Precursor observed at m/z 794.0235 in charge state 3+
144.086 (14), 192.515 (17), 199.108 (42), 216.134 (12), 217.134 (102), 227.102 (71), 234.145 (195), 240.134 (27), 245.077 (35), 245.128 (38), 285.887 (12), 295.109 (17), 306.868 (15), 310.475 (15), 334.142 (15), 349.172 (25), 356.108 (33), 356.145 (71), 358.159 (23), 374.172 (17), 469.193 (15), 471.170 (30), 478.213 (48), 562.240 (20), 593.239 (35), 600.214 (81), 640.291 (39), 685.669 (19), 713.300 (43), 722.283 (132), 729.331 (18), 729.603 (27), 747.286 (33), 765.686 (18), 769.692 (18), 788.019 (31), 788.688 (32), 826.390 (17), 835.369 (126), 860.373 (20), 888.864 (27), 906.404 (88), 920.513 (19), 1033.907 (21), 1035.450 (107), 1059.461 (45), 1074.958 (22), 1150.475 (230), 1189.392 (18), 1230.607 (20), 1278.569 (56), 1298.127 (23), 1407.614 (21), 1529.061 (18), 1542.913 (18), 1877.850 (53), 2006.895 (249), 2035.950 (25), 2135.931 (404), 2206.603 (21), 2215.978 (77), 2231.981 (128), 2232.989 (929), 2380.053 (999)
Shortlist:
* FPEEDEILEKDEALEDEDSK - confident
Molecular formula: C101H154N22O44 | Monoisotopic mass: 2379.0489 Da | Mass error: -0.1 ppm | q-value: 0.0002 | Protein: Eukaryotic translation initiation factor 2 subunit 2 (Eif2s2, Q99L45) | Observed mass: 2379.049 Da | Order not shown by the fragments: D5-E6, S19-K20
Assignments:
- 199.108: int(PE-CO)
- 216.134: y2-H2O
- 217.134: a2
- 227.102: int(PE)
- 234.145: y2
- 245.077: int(ED)
- 245.128: b2
- 349.172: y3
- 356.145: int(PEE)
- 358.159: int(DEI)
- 374.172: b3
- 471.170: int(PEED)
- 478.213: y4
- 593.239: y5
- 600.214: int(PEEDE)
- 713.300: int(PEEDEI)
- 722.283: y6
- 747.286: b6
- 788.019: p-H2O+++
- 835.369: y7
- 860.373: b7
- 906.404: y8
- 1035.450: y9
- 1059.461: y18-H2O++
- 1150.475: y10
- 1278.569: y11
- 1407.614: y12
- 1877.850: y16
- 2006.895: y17
- 2135.931: y18
- 2232.989: y19
- 2380.053: p

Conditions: In terms of species, the sample is from Mus musculus. Enzyme: trypsin. Instrument | Q Exactive HF. Fragments with a clear isotope pattern were recalculated as singly charged ions.